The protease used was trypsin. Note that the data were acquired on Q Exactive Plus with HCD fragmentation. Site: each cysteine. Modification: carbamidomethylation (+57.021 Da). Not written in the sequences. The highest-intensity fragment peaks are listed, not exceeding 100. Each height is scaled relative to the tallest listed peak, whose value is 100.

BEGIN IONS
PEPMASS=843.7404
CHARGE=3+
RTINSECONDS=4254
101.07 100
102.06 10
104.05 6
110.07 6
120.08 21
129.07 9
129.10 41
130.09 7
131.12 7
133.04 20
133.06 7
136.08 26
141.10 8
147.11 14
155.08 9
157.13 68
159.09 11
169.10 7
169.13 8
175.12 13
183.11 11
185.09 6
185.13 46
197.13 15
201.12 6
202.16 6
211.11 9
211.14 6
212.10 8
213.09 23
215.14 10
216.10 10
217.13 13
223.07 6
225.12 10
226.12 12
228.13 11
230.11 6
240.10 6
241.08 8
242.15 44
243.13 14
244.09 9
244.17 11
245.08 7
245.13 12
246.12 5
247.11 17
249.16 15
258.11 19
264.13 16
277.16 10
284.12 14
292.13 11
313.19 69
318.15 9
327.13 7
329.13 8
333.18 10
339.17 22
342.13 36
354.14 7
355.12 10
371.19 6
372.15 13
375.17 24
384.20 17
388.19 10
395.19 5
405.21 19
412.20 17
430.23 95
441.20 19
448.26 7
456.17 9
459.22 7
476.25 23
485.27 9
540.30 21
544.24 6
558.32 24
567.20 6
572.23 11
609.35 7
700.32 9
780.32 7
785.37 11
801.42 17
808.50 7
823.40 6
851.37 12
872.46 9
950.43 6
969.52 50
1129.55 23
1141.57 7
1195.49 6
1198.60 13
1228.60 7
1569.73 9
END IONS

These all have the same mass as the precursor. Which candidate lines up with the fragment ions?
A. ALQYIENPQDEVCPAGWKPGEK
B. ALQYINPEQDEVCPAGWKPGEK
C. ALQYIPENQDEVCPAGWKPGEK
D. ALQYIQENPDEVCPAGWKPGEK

D. Per candidate, the matched b and y ions number 12 for A, 12 for B, 12 for C and 14 for D.

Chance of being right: 0.99
Peak annotations:
  147.11 y1
  333.18 y3
  430.23 y4
  558.32 y5
  801.42 y7
  872.46 y8
  969.52 y9
  1129.55 y10
  1228.60 y11
  1569.73 y14
  785.37 y14(2+)
  185.13 b2
  313.19 b3
  476.25 b4
  129.10 y1-18
  130.09 y1-17
  459.22 b4-17
  157.13 a2
  448.26 a4
  226.12 int(PAG)
  284.12 int(PGE)
  327.13 int(NPD)
  329.13 int(CPA)
  342.13 int(PDE)
  371.19 int(IQE)
  372.15 int(QEN)
  405.21 int(LQY)
  412.20 int(PAGW)
  441.20 int(PDEV)
  456.17 int(ENPD)
  101.07 imm. Q
  102.06 imm. E
  133.04 imm. C(cam)
  136.08 imm. Y
  159.09 imm. W